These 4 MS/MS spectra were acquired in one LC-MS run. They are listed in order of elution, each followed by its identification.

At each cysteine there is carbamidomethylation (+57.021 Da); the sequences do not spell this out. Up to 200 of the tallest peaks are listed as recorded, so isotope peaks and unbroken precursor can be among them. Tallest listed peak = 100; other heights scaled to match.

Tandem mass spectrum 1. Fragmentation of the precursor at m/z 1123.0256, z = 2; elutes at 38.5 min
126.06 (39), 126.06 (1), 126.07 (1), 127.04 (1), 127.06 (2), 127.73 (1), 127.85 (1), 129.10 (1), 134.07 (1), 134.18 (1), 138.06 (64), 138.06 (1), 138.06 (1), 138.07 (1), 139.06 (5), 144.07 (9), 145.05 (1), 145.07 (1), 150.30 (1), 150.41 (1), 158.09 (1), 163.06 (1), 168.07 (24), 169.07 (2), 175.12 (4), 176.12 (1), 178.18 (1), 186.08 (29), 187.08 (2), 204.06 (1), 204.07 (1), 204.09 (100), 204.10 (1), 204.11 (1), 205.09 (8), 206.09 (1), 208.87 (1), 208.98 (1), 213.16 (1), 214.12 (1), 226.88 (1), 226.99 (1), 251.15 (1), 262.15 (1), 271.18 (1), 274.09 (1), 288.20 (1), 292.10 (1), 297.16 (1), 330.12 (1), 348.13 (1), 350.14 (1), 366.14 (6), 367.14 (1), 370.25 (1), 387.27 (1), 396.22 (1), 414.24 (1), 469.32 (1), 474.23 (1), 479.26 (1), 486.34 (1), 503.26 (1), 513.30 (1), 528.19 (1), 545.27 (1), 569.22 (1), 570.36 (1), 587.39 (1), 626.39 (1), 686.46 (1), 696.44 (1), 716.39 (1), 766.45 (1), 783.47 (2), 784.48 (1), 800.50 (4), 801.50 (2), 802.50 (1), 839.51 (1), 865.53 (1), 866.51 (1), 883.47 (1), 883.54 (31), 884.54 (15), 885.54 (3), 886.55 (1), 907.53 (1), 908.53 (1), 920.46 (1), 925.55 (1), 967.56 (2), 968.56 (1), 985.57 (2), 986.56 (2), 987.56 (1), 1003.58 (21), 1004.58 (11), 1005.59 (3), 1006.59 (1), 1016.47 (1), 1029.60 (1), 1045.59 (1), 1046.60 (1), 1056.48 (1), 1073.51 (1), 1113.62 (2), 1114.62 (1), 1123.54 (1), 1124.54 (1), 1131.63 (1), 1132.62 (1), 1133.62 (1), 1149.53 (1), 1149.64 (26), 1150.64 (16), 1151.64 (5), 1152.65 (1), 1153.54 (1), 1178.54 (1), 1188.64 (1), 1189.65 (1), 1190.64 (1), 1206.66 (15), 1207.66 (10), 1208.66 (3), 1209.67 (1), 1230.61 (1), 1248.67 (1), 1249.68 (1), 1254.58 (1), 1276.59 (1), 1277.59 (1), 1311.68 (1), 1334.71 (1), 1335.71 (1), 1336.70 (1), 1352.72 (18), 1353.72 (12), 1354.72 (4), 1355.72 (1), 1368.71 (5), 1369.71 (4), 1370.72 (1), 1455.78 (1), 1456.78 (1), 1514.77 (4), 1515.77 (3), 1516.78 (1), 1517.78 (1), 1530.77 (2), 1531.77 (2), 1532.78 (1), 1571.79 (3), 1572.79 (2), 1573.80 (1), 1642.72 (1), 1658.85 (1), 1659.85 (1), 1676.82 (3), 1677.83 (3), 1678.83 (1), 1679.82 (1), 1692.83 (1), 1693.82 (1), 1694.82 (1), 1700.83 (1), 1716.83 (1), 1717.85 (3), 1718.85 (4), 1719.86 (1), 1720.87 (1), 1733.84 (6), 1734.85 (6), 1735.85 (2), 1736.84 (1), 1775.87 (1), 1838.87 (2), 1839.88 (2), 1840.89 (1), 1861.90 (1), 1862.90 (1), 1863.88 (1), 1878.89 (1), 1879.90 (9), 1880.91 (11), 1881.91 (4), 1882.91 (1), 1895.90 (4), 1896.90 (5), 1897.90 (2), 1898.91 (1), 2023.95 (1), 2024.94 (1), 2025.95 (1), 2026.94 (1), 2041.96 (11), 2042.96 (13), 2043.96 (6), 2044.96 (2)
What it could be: {"N[+1444.5339]VTVVLR": "highly likely, 90%"}
Fragment matches: y1 +R at 175.12; y5 at 587.39; b5 at 513.30; HexNAc fragment at 138.06; HexNAc fragment at 144.07; HexNAc-2H2O at 168.07; HexNAc-H2O at 186.08; HexNAc at 204.09; HexHexNAc at 366.14; Y0 at 800.50; Y1 at 1003.58; Y1+Fuc at 1149.64; Y2 at 1206.66; Y2+Fuc at 1352.72; Y3 at 1368.71; Y4 at 1530.77; internal VL at 213.16; HexNAc fragment M+1 at 145.07; HexNAc-2H2O M+1 at 169.07; y1 M+1 at 176.12; HexNAc-H2O M+1 at 187.08; HexNAc M+1 at 205.09; HexNAc M+2 at 206.09; HexHexNAc M+1 at 367.14; Y0 M+1 at 801.50; Y0 M+2 at 802.50; Y1 M+1 at 1004.58; Y1 M+2 at 1005.59; Y1 M+3 at 1006.59; Y1+Fuc M+1 at 1150.64; Y1+Fuc M+2 at 1151.64; Y1+Fuc M+3 at 1152.65; Y2 M+1 at 1207.66; Y2 M+2 at 1208.66; Y2 M+3 at 1209.67; Y2+Fuc M+1 at 1353.72; Y2+Fuc M+2 at 1354.72; Y2+Fuc M+3 at 1355.72; Y3 M+1 at 1369.71; Y3 M+2 at 1370.72; Y4 M+1 at 1531.77; Y4 M+2 at 1532.78

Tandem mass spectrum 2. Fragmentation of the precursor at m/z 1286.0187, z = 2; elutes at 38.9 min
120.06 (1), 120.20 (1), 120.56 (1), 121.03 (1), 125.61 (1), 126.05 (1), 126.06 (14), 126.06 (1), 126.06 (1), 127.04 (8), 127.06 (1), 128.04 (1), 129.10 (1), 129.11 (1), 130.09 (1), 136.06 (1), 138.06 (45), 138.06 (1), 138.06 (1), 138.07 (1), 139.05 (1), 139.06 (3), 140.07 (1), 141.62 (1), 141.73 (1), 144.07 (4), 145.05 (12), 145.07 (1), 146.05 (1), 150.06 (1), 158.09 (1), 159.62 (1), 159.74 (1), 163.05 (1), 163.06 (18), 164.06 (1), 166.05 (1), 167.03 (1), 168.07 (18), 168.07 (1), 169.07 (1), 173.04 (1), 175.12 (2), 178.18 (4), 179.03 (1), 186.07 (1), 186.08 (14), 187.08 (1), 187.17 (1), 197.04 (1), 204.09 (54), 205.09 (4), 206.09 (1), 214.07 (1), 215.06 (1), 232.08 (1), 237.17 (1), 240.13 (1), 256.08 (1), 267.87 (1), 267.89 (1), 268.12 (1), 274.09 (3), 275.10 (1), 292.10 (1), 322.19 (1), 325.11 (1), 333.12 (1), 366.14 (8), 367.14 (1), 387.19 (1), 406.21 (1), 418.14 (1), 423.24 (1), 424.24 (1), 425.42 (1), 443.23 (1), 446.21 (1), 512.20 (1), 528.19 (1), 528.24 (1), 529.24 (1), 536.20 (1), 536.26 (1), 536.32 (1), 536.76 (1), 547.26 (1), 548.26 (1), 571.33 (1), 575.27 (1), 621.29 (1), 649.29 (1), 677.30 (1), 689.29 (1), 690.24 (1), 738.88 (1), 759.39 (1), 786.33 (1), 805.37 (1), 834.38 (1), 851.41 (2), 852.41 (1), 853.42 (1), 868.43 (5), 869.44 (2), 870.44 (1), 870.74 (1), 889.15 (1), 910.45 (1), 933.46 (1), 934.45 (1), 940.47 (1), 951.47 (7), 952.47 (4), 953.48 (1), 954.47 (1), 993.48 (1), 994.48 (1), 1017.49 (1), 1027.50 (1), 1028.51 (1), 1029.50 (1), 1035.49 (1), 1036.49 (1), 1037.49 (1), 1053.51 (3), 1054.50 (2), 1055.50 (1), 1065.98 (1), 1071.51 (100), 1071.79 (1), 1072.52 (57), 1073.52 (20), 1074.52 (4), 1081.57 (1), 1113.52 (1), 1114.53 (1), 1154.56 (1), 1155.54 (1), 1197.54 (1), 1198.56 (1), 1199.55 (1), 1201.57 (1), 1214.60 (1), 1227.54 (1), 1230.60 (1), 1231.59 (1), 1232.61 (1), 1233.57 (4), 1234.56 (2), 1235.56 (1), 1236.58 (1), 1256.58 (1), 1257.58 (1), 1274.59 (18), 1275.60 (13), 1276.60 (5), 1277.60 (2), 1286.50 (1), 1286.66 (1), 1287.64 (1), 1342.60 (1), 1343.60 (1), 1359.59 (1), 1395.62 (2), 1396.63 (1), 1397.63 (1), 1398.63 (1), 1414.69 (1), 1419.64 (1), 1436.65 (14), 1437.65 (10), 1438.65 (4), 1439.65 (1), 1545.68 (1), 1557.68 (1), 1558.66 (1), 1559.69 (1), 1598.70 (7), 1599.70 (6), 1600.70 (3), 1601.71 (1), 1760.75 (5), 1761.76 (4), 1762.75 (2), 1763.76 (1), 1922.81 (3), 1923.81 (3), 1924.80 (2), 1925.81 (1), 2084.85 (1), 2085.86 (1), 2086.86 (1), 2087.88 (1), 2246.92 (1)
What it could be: {"MSN[+1702.5813]ITFR": "highly likely, 90%"}
Fragment matches: y1 +R at 175.12; y3 +TF at 423.24; HexNAc fragment at 138.06; HexNAc fragment at 144.07; HexNAc-2H2O at 168.07; HexNAc-H2O at 186.08; HexNAc at 204.09; HexHexNAc at 366.14; Hex2HexNAc at 528.19; Y0 at 868.43; Y1 at 1071.51; Y2 at 1274.59; Y3 at 1436.65; Y4 at 1598.70; Y5 at 1760.75; HexNAc fragment M+1 at 145.07; HexNAc-2H2O M+1 at 169.07; HexNAc-H2O M+1 at 187.08; HexNAc M+1 at 205.09; HexNAc M+2 at 206.09; HexHexNAc M+1 at 367.14; y3 M+1 at 424.24; Y0 M+1 at 869.44; Y0 M+2 at 870.44; Y1 M+1 at 1072.52; Y1 M+2 at 1073.52; Y1 M+3 at 1074.52; Y2 M+1 at 1275.60; Y2 M+2 at 1276.60; Y2 M+3 at 1277.60; Y3 M+1 at 1437.65; Y3 M+2 at 1438.65; Y3 M+3 at 1439.65; Y4 M+1 at 1599.70; Y4 M+2 at 1600.70; Y4 M+3 at 1601.71; Y5 M+1 at 1761.76; Y5 M+2 at 1762.75; Y5 M+3 at 1763.76

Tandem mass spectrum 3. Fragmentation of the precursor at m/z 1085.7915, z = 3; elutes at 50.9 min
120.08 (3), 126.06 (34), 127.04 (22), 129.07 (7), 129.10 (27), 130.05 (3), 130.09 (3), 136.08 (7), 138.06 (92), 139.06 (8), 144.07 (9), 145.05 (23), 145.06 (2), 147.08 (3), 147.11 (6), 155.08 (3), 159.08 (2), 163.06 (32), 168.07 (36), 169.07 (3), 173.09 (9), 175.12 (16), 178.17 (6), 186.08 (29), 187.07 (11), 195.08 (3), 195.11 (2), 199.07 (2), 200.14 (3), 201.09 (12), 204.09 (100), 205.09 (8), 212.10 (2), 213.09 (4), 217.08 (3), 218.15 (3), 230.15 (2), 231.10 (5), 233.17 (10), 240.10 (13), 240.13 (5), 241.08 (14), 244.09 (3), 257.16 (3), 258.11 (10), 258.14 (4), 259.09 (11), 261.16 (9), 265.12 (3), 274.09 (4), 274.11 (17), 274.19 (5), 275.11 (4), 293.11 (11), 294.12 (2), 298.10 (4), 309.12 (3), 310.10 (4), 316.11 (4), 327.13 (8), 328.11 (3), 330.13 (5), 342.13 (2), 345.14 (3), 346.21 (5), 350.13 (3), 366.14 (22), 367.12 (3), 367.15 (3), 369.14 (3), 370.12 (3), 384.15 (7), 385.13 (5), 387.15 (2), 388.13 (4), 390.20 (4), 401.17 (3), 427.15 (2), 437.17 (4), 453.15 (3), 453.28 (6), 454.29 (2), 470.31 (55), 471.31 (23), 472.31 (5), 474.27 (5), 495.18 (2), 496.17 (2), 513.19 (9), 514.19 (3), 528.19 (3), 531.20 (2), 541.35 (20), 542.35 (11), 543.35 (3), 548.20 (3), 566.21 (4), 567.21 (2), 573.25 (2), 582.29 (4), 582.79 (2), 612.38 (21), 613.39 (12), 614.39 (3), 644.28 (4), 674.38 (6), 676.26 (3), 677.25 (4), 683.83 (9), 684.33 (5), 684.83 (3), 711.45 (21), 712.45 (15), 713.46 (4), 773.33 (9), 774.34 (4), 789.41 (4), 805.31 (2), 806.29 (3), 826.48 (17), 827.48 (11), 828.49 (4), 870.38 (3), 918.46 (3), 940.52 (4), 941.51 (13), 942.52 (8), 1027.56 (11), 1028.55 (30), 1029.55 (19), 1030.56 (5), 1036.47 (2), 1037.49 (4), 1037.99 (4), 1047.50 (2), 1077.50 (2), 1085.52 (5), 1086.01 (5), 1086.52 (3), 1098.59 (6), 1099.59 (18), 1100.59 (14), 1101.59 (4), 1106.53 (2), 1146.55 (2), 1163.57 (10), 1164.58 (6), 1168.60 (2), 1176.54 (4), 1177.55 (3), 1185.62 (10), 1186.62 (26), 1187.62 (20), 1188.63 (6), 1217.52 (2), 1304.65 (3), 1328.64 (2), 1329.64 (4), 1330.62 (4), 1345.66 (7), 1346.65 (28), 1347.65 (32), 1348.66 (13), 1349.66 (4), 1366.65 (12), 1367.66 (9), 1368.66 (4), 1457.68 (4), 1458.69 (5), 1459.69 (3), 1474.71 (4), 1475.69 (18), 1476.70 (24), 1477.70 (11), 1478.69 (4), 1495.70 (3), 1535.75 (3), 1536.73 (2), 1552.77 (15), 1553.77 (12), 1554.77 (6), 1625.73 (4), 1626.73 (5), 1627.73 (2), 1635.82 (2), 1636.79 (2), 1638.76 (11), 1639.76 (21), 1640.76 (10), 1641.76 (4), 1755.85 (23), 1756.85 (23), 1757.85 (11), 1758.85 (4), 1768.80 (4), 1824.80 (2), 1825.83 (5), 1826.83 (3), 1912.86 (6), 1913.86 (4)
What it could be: {"FLEPYN[+1702.5813]DSIQAQK": "highly likely, 90%"}
Fragment matches: y1 +K at 147.11; y3 +AQ at 346.21; y4 +Q at 474.27; y6 +SI at 674.38; y7 +D at 789.41; y10 +PYN at 1163.57; y10++ at 582.29; b2 +FL at 261.16; b3 +E at 390.20; y1-H2O at 129.10; y1-NH3 at 130.09; y2-H2O at 257.16; y2-NH3 at 258.14; a2 at 233.17; HexNAc fragment at 138.06; HexNAc fragment at 144.07; HexNAc-2H2O at 168.07; HexNAc-H2O at 186.08; HexNAc at 204.09; HexHexNAc at 366.14; Hex2HexNAc at 528.19; Y0 at 1552.77; Y1 at 1755.85; Imm-Y at 136.08; HexNAc fragment M+1 at 139.06; HexNAc-2H2O M+1 at 169.07; HexNAc M+1 at 205.09; HexHexNAc M+1 at 367.15; y10++ M+1 at 582.79; y10 M+1 at 1164.58; Y0 M+1 at 1553.77; Y0 M+2 at 1554.77; Y1 M+1 at 1756.85; Y1 M+2 at 1757.85; Y1 M+3 at 1758.85

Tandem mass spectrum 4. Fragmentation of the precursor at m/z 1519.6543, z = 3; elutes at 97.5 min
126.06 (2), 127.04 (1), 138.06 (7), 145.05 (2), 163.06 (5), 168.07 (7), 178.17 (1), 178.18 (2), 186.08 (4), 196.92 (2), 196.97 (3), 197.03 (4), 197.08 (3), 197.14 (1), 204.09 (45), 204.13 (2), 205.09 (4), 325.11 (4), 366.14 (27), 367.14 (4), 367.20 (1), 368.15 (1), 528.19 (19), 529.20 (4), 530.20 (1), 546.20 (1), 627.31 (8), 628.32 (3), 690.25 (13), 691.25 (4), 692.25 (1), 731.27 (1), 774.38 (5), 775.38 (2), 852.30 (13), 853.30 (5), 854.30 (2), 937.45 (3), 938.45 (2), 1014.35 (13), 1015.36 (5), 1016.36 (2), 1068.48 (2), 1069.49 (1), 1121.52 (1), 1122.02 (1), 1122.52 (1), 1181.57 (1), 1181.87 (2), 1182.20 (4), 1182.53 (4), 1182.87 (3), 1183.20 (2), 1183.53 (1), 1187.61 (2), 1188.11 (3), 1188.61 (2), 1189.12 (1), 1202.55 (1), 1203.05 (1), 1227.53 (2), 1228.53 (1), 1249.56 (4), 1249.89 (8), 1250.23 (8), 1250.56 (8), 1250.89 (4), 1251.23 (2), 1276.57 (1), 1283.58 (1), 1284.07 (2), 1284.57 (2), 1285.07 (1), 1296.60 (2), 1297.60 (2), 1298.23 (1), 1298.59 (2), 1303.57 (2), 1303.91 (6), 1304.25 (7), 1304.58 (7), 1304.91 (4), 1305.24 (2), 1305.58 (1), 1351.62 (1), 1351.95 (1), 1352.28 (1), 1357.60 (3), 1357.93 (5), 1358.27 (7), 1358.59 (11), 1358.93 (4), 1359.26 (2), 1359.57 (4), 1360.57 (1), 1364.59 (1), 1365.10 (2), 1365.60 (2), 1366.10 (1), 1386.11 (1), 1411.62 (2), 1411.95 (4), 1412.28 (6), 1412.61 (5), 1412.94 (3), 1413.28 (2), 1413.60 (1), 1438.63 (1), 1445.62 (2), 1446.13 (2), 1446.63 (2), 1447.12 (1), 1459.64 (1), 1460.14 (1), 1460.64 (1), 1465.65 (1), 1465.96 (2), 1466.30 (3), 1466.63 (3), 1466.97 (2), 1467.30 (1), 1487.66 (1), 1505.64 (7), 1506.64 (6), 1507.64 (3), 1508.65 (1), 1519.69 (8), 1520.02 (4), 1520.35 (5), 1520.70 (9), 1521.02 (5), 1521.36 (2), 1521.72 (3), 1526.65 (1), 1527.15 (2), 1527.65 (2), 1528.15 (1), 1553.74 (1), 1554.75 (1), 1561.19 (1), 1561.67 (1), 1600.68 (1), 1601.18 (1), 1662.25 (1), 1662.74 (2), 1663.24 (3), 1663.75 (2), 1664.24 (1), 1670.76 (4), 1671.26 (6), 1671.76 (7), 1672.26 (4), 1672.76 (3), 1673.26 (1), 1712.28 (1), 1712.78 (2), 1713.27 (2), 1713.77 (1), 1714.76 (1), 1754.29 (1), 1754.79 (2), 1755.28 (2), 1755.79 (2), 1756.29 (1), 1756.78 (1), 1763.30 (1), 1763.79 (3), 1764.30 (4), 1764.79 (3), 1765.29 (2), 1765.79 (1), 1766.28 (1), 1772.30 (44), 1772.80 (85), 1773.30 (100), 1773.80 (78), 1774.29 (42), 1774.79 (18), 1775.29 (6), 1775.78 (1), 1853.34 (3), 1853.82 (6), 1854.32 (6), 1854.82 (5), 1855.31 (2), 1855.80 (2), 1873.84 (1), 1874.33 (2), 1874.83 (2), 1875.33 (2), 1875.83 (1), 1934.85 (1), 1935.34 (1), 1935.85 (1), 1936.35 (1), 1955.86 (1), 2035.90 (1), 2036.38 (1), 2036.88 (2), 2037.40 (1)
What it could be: {"DEDAENLGHFVMFPAN[+1216.4229]GSIDLMYFPYYGK": "highly likely, 90%"}
Fragment matches: y2 +GK at 204.13; y3 +Y at 367.20; y5 +PY at 627.31; y6 +F at 774.38; y7 +Y at 937.45; y8 +M at 1068.48; y9 +L at 1181.57; y10 +D at 1296.60; y13 +GSI at 1553.74; b11 at 1227.53; b13 +MF at 1505.64; b23++ at 1284.07; b24++ +F at 1357.60; b26++ +PY at 1487.66; HexNAc fragment at 138.06; HexNAc-2H2O at 168.07; HexNAc-H2O at 186.08; HexNAc at 204.09; HexHexNAc at 366.14; Hex2HexNAc at 528.19; Y1+++ at 1181.87; Y2+++ at 1249.56; Y3+++ at 1303.57; Y5+++ at 1411.62; Y0++ at 1670.76; Y1++ at 1772.30; Y2++ at 1873.84; Y4++ at 2035.90; HexNAc M+1 at 205.09; HexHexNAc M+1 at 367.14; HexHexNAc M+2 at 368.15; Hex2HexNAc M+1 at 529.20; Hex2HexNAc M+2 at 530.20; y5 M+1 at 628.32; y6 M+1 at 775.38; y7 M+1 at 938.45; y8 M+1 at 1069.49; Y1+++ M+1 at 1182.20; Y1+++ M+2 at 1182.53; Y1+++ M+3 at 1182.87; b11 M+1 at 1228.53; Y2+++ M+1 at 1249.89; Y2+++ M+2 at 1250.23; Y2+++ M+3 at 1250.56; b23++ M+1 at 1284.57; b23++ M+2 at 1285.07; y10 M+1 at 1297.60; Y3+++ M+1 at 1303.91; Y3+++ M+2 at 1304.25; Y3+++ M+3 at 1304.58; Y5+++ M+1 at 1411.95; Y5+++ M+2 at 1412.28; Y5+++ M+3 at 1412.61; b13 M+1 at 1506.64; b13 M+2 at 1507.64; b13 M+3 at 1508.65; y13 M+1 at 1554.75; Y0++ M+1 at 1671.26; Y0++ M+2 at 1671.76; Y0++ M+3 at 1672.26; Y1++ M+1 at 1772.80; Y1++ M+2 at 1773.30; Y1++ M+3 at 1773.80; Y2++ M+1 at 1874.33; Y2++ M+2 at 1874.83; Y2++ M+3 at 1875.33

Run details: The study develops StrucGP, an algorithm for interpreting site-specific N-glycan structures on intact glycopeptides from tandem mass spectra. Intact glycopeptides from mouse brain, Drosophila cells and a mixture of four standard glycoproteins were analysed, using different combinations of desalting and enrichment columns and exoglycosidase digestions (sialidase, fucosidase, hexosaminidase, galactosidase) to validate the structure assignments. Recorded for this sample: organism: Mus musculus; material: brain; treatment: untreated; extract: MAX glycopeptide enrichment. Proteins were cut into peptides with trypsin. Instrument: Orbitrap Fusion Lumos (fragmentation by HCD).